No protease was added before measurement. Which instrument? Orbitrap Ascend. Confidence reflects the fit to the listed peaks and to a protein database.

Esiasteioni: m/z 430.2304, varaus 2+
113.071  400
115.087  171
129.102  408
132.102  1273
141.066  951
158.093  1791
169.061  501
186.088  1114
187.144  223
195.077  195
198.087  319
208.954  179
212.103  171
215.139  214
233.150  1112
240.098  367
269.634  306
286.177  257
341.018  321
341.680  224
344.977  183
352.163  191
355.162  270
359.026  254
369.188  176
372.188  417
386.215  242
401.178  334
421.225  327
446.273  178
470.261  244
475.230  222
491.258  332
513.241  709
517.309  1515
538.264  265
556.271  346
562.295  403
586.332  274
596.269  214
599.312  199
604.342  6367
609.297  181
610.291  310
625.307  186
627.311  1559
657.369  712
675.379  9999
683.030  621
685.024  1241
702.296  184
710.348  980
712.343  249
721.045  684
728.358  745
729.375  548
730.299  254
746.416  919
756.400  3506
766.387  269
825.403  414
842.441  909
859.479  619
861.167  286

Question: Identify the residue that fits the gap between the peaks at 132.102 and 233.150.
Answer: The gap is 101.048, which matches threonine (T), residue mass 101.048.

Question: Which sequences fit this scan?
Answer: KENPSATL
Confidence in the match: 0.98
Other candidates: none close

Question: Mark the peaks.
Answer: 132.102 [y1], 233.150 [y2], 372.188 [b3], 556.271 [b5], 627.311 [b6], 728.358 [b7], 215.139 [y2-H2O], 286.177 [y3-H2O], 470.261 [y5-H2O], 355.162 [b3-NH3], 538.264 [b5-H2O], 269.634 [b5-H2O^2+], 609.297 [b6-H2O], 710.348 [b7-H2O], 599.312 [a6], 421.225 [precursor-H2O^2+]
Probably mixed in: NAASARASL [z=2] - 186.088 [b2], 446.273 [y4], 517.309 [y5], 604.342 [y6], 675.379 [y7], 746.416 [y8]